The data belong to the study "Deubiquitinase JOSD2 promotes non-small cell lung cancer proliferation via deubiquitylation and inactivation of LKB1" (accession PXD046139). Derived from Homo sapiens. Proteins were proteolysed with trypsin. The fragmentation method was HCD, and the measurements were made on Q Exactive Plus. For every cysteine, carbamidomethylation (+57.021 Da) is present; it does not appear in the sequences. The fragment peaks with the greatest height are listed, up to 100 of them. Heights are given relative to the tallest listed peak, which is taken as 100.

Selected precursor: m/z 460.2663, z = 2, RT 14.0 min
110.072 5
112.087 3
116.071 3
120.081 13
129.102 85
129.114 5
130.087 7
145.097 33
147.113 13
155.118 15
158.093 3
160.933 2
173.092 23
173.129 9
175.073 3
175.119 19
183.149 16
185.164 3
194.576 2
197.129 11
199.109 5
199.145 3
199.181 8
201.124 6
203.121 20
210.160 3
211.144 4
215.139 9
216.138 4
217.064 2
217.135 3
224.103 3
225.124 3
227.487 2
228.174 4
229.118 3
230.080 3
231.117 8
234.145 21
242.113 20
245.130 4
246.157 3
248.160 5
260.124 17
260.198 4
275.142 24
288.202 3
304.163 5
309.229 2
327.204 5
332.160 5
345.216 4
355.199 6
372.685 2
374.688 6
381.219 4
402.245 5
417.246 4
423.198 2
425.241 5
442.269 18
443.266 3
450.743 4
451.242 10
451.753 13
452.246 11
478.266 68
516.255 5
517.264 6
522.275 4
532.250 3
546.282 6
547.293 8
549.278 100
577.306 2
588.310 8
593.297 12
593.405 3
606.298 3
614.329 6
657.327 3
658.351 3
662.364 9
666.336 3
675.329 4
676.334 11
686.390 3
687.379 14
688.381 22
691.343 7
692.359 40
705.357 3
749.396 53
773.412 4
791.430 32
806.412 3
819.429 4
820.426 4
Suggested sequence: KVVDPFSK, 99%
Precursor mass error: +0.6 ppm | Intensity explained: 35% | Protein match: Small ribosomal subunit protein eS1 (RPS3A, P61247) | Residues: 20-27 | Organism: Homo sapiens | Order not shown by the fragments: none
Ions assigned: [(147.113, "y1"), (234.145, "y2"), (381.219, "y3"), (478.266, "y4"), (593.297, "y5"), (692.359, "y6"), (791.430, "y7"), (228.174, "b2"), (442.269, "b4"), (686.390, "b6"), (773.412, "b7"), (129.102, "y1-H2O"), (130.087, "y1-NH3"), (216.138, "y2-H2O"), (675.329, "y6-NH3"), (210.160, "b2-H2O"), (211.144, "b2-NH3"), (309.229, "b3-H2O"), (425.241, "b4-NH3"), (451.753, "prec-NH3++"), (332.160, "PFS internal"), (120.081, "imm F")]